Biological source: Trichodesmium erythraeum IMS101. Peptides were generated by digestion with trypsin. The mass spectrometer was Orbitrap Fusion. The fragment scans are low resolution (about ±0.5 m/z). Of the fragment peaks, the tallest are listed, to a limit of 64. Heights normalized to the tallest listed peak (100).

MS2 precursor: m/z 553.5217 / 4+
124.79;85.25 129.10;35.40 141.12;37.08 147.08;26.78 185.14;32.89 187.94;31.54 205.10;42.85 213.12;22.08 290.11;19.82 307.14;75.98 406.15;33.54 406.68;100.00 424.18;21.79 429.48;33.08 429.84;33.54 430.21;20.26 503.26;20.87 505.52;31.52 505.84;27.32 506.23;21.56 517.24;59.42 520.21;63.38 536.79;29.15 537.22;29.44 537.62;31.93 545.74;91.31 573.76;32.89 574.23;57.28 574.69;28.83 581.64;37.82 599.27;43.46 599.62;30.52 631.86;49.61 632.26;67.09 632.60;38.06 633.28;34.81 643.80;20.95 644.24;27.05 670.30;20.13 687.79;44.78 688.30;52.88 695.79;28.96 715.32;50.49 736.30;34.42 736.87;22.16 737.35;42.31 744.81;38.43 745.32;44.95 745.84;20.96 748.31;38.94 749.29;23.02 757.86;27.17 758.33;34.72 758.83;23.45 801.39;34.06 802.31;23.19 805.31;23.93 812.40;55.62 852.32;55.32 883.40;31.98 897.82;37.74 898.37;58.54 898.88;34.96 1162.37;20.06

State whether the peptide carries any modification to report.
Yes, this peptide carries oxidation on M2 and carbamidomethylation on C18.

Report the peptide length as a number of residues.
It has 19 residues.

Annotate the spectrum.
y1 +K	147.08
y2 +C[Carbamidomethyl]	307.14
y3 +V	406.15
y4 +N	520.21
y6 +DL	748.31
y12++	736.30
y13++ +H	805.31
y13+++	537.22
y15++ +GE	898.37
y15+++	599.27
y16+++ +V	632.26
b2 +GM[Oxidation]	205.10
b9++	505.84
y1-H2O	129.10
y4-NH3	503.26
a3 or y2-NH3	290.11
y6 13C	749.29

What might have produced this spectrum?
  GM[Oxidation]IVGEHNRPQDLDLNVC[Carbamidomethyl]K, high, 99%

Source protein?
Large ribosomal subunit assembly factor BipA (bipA, Q10WE5), residues 520 to 538.

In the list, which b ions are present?
b2 and b9.